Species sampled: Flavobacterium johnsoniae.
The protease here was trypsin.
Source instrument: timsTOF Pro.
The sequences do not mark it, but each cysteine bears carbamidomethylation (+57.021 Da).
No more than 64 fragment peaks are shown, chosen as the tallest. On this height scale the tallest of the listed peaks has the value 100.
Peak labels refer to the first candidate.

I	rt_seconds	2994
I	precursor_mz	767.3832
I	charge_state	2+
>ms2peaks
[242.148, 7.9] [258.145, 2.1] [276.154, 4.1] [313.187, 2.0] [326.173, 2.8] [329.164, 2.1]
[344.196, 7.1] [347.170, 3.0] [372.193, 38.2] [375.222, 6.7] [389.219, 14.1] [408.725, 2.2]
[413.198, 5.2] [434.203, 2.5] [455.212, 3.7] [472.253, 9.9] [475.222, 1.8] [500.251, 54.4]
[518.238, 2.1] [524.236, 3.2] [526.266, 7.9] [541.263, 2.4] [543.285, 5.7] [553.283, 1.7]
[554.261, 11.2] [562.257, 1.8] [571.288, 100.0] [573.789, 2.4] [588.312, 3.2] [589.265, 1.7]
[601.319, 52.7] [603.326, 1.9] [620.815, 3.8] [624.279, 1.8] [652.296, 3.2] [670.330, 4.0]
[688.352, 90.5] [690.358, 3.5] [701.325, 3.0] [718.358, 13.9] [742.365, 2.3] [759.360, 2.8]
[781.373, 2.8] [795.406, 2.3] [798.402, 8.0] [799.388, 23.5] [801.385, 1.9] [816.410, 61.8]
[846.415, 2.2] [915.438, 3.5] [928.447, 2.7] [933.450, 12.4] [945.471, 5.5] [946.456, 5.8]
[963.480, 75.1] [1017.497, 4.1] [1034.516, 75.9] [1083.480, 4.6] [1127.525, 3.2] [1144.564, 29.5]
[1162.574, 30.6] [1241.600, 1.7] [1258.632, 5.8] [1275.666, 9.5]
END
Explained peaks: [(276.154, "y(2)+"), (375.222, "y(3)+"), (601.319, "y(5)+"), (688.352, "y(6)+"), (816.410, "y(7)+"), (963.480, "y(8)+"), (1034.516, "y(9)+"), (1162.574, "y(10)+"), (1275.666, "y(11)+"), (372.193, "b(3)+"), (500.251, "b(4)+"), (571.288, "b(5)+"), (718.358, "b(6)+"), (846.415, "b(7)+"), (933.450, "b(8)+"), (258.145, "y(2)-H2O+"), (798.402, "y(7)-H2O+"), (799.388, "y(7)-NH3+"), (945.471, "y(8)-H2O+"), (946.456, "y(8)-NH3+"), (1017.497, "y(9)-NH3+"), (1144.564, "y(10)-H2O+"), (553.283, "b(5)-H2O+"), (554.261, "b(5)-NH3+"), (701.325, "b(6)-NH3+"), (915.438, "b(8)-H2O+"), (344.196, "a(3)+"), (472.253, "a(4)+"), (690.358, "a(6)+"), (242.148, "int LQ"), (313.187, "int LQA"), (326.173, "int PEV"), (347.170, "int QAF"), (389.219, "int FLQ"), (434.203, "int AFQS"), (455.212, "int PEVE")]
Peptide call: (-17.03)-QFLQAFQSPEVEK (prob. 99%)
Modified residues: cyclisation to pyroglutamate on the N-terminus
Calculated mass: 1532.7511 Da
Error: +0.5 ppm
Explained intensity: 90%
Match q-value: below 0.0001
Source protein: Lipoprotein (SAMN05444388_11834, A0A1M5VLB3)
Taxon: Flavobacterium johnsoniae
Order not fixed by the main ion series: Q1-F2, P9-E10, E12-K13